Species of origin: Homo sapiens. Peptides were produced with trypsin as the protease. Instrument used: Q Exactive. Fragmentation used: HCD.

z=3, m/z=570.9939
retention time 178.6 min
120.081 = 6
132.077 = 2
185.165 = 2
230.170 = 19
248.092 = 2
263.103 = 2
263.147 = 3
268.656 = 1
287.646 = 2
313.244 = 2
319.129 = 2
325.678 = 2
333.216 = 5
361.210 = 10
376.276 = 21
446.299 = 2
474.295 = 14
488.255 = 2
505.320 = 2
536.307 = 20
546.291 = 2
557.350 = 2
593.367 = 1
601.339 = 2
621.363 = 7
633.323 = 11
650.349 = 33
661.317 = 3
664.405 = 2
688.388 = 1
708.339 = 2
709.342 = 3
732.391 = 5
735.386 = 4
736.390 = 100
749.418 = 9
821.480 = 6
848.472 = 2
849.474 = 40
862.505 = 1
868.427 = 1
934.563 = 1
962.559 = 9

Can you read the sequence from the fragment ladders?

From precursor m/z 570.9939 and charge 3+, the neutral mass comes to 1709.960 Da.

We read the y series from the C-terminus, starting from water plus a proton (19.018):
y1 376.276: +357.258 = K(+229.16)
y2 536.307: +160.031 = C(+57.02)
y3 650.349: +114.042 = N
y4 749.418: +99.069 = V
y5 862.505: +113.087 = L/I
Final y -> MH+: 848.46 = an unresolved gap

Reading the b ions from the N-terminus, with a proton (1.007) as the start:
b1 361.210: +360.203 = M with the terminal +229.16
b2 474.295: +113.085 = L/I
b3 621.363: +147.068 = F
b4 736.390: +115.027 = D
b5 849.474: +113.084 = L/I
b6 962.559: +113.085 = L/I

The peptide (tmt)-MLFDLLVNC(cam)K(tmt) is the match, with a theoretical mass of 1709.961 Da. These steps cannot tell L from I.

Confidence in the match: 99%
Fragment annotation: y1 = 376.276 | y2 = 536.307 | y2^2 = 268.656 | y3 = 650.349 | y3^2 = 325.678 | y4 = 749.418 | y5 = 862.505 | b1 = 361.210 | b2 = 474.295 | b3 = 621.363 | b4 = 736.390 | b5 = 849.474 | b6 = 962.559 | y3-NH3 = 633.323 | y4-NH3 = 732.391 | a1 = 333.216 | a2 = 446.299 | a3 = 593.367 | a5 = 821.480 | a6 = 934.563 | internal FD = 263.103 | imm. F = 120.081 | whole tag = 230.170